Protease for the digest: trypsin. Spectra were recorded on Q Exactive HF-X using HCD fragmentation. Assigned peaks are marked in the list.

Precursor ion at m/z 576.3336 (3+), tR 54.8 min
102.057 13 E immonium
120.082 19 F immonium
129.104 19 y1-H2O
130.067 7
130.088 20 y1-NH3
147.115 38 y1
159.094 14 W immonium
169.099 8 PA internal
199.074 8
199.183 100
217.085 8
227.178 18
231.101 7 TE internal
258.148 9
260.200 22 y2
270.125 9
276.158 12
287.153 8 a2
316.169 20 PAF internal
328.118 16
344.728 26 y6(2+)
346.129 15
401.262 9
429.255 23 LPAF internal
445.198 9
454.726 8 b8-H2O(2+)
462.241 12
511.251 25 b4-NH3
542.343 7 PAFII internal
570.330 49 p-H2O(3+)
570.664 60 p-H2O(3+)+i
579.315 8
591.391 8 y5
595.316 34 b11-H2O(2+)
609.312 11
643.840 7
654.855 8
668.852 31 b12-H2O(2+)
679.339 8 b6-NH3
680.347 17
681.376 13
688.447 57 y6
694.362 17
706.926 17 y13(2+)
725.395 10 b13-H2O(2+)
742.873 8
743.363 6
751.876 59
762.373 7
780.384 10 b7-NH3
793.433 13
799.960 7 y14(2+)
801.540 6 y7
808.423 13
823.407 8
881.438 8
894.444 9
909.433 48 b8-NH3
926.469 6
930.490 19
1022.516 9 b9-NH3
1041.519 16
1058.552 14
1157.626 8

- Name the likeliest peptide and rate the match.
  QWGRPATELPAFIIK
Conf.: 0.99
Probable co-eluting peptide: LIDTEVQHLAFWEK/3 at m/z 576.98, with 227.178 (b2), 276.158 (y2), 462.241 (y3), 609.312 (y4), 680.347 (y5), 793.433 (y6), 930.490 (y7), 1058.552 (y8), 1157.626 (y9)